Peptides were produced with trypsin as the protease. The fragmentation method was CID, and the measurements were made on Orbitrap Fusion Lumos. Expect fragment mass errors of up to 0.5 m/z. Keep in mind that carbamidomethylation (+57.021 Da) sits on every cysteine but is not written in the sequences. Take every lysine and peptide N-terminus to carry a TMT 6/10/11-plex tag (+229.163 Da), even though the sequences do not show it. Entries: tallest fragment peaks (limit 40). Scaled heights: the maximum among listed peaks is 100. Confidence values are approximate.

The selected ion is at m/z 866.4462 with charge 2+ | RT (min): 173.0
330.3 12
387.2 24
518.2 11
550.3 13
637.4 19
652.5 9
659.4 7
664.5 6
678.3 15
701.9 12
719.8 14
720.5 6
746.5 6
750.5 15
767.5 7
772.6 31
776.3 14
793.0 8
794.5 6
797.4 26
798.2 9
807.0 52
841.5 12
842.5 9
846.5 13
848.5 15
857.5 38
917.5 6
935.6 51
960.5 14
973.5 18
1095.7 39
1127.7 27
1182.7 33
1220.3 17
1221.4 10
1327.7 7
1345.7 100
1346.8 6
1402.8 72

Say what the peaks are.
330.3 -> y3+, 387.2 -> y4+, 550.3 -> y5+, 637.4 -> y6+, 797.4 -> y7+, 960.5 -> y8+, 659.4 -> b4+, 772.6 -> b5+, 935.6 -> b6+, 1095.7 -> b7+, 1182.7 -> b8+, 1345.7 -> b9+, 1402.8 -> b10+, 917.5 -> b6-H2O+, 1327.7 -> b9-H2O+, 857.5 -> p-H2O++, 1346.8 -> b9+ isotope

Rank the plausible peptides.
TLSQLYCSYGPLT, confident, 99%

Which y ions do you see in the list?
y3, y4, y5, y6, y7 and y8.